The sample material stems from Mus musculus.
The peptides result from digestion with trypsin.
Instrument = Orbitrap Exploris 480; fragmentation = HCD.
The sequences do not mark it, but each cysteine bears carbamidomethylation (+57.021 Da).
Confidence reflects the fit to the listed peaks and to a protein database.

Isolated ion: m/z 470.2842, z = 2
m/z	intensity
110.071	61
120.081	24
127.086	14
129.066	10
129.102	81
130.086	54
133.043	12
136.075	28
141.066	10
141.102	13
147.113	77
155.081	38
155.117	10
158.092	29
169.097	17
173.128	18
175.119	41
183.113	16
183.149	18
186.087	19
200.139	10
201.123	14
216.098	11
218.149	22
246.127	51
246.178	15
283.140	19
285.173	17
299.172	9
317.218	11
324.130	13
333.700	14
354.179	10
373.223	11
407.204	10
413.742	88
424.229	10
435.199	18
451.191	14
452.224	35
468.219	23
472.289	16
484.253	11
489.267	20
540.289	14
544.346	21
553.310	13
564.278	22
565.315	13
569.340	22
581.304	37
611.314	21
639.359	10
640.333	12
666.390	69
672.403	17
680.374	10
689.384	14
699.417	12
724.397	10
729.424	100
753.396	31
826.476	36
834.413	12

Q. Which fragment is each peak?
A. y1+ (147.113) | y2+ (246.178) | y5+ (544.346) | y6+ (672.403) | y7+ (729.424) | y8+ (826.476) | y8++ (413.742) | b6+ (581.304) | y1-H2O+ (129.102) | y1-NH3+ (130.086) | b6-NH3+ (564.278) | a2+ (183.149) | a6+ (553.310) | internal-PGQ (283.140) | internal-ANL (299.172) | internal-PGQA (354.179) | internal-PGQAN (468.219)

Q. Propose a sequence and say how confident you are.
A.
1. LPGQANLVK (confidence 99%)

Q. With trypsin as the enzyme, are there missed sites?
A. No site was missed.

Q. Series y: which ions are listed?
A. y1, y2, y5, y6, y7 and y8.

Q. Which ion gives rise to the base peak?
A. The peak at m/z 729.424 belongs to y7+, i.e. the last 7 residues (GQANLVK), charge 1+.